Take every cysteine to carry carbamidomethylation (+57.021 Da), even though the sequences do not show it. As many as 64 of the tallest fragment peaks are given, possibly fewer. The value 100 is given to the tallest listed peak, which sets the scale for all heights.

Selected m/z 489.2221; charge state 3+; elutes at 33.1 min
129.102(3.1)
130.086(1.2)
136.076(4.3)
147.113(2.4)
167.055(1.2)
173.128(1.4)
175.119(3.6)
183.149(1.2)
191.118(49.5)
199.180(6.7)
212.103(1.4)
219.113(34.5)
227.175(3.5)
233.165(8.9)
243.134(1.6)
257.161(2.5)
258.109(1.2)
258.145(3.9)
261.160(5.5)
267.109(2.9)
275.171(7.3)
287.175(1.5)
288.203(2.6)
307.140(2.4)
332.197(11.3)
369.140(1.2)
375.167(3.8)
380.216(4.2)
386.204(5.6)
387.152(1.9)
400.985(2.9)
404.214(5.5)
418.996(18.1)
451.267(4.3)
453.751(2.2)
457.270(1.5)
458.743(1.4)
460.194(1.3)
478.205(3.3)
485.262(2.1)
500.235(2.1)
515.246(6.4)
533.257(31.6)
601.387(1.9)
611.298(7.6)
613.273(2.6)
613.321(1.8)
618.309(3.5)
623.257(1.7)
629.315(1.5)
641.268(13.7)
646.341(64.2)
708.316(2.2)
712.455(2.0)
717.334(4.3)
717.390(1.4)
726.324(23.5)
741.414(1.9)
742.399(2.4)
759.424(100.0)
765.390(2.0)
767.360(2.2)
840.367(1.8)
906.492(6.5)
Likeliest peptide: EHPNYVDCYLR, probability 0.90
Mods: only the fixed ones
Elemental formula: C64H92N18O20S
Monoisotopic mass: 1464.6456 Da
Matched intensity: 14%
Source protein: RNA polymerase-associated protein CTR9 homolog (CTR9, Q6PD62)
Residues: 526-536
Precursor neutral mass: 1464.644 Da
Residues the ladder does not order: E1-H2, P3-N4
Fragment matches: 726.324 -> y5+, 641.268 -> b5+, 611.298 -> y4+, 136.076 -> Imm-Y, 451.267 -> y3+, 175.119 -> y1+, 478.205 -> b4+, 267.109 -> b2+, 613.273 -> a5+, 288.203 -> y2+, 708.316 -> y5-H2O+, 623.257 -> b5-H2O+, 460.194 -> b4-H2O+

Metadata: Sample origin: Homo sapiens. Experimental condition: strain: JVM2; material: nuclear protein extract; genotype: BioID2 only (control); treatment: doxycycline 0.1 ug/mL and biotin 50 uM; time: 24 h; extract: streptavidin pull-down of biotinylated proteins. The peptides result from digestion with trypsin. MS instrument: Orbitrap Fusion Lumos | fragmentation: HCD.